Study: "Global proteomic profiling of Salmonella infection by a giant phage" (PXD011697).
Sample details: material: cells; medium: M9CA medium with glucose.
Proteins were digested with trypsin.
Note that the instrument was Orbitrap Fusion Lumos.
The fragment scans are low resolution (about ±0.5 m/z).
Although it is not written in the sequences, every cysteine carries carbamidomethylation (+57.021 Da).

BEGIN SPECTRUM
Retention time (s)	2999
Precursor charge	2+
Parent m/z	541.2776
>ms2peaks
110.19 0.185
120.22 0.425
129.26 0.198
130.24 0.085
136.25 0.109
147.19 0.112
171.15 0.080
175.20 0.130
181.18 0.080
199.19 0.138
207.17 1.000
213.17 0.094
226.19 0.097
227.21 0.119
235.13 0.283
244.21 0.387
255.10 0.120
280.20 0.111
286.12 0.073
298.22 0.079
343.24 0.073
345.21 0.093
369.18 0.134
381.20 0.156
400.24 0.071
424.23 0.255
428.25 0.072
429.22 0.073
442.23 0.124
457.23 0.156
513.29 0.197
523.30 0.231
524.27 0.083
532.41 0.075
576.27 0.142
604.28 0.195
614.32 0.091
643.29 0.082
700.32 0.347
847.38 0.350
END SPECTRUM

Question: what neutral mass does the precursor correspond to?
1080.541 Da, which is the difference m/z − 1.00728 multiplied by 2.

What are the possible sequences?
SFFGYVHPK
ID confidence: high

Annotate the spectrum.
147.19 [y1] | 244.21 [y2] | 381.20 [y3] | 643.29 [y5] | 700.32 [y6] | 847.38 [y7] | 424.23 [y7(2+)] | 235.13 [b2] | 226.19 [y2-H2O] | 227.21 [y2-NH3] | 207.17 [a2] | 532.41 [prec-H2O(2+)] | 110.19 [immonium H] | 120.22 [immonium F] | 136.25 [immonium Y]